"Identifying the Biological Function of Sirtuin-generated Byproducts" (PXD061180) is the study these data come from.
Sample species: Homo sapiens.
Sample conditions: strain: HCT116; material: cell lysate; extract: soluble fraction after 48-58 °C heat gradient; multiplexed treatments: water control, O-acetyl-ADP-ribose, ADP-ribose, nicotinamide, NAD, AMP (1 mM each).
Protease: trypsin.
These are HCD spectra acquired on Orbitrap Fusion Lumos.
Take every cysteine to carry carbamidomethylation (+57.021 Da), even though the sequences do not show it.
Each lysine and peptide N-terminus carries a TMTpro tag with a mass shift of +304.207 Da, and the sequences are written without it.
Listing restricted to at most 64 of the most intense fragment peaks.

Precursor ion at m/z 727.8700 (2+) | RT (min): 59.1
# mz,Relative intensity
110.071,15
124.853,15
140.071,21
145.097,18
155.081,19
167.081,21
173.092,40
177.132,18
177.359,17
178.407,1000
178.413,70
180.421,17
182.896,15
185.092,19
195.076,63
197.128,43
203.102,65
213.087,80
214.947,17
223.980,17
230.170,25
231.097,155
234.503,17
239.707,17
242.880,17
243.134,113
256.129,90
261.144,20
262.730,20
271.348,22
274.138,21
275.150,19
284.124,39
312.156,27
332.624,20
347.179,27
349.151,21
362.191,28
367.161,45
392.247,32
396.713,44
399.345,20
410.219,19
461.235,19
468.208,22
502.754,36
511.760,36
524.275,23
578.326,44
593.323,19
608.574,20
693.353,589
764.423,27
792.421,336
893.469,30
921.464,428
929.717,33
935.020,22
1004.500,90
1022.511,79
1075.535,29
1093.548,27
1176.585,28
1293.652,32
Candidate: SWDVETATEL, firm
Molecular formula: C58[13C]7H100N12[15N]2O23
Calculated mass: 1453.7261 Da
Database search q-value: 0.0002
Protein match: Ubiquitin-conjugating enzyme E2 K (UBE2K, P61086)
Protein positions: 187-196
Residues whose order the peaks leave open: E9-L10
Explained peaks: 145.097 [internal TA-CO] | 155.081 [internal TA-H2O] | 173.092 [internal TA] | 203.102 [internal ET-CO] | 213.087 [internal ET-H2O] | 231.097 [internal ET] | 243.134 [y2-H2O] | 256.129 [internal TAT-H2O] | 261.144 [y2] | 274.138 [internal TAT] | 362.191 [y3] | 392.247 [b1] | 578.326 [b2] | 693.353 [b3] | 764.423 [a4] | 792.421 [b4] | 893.469 [a5] | 921.464 [b5] | 1004.500 [b6-H2O] | 1022.511 [b6] | 1075.535 [b7-H2O] | 1093.548 [b7] | 1176.585 [b8-H2O]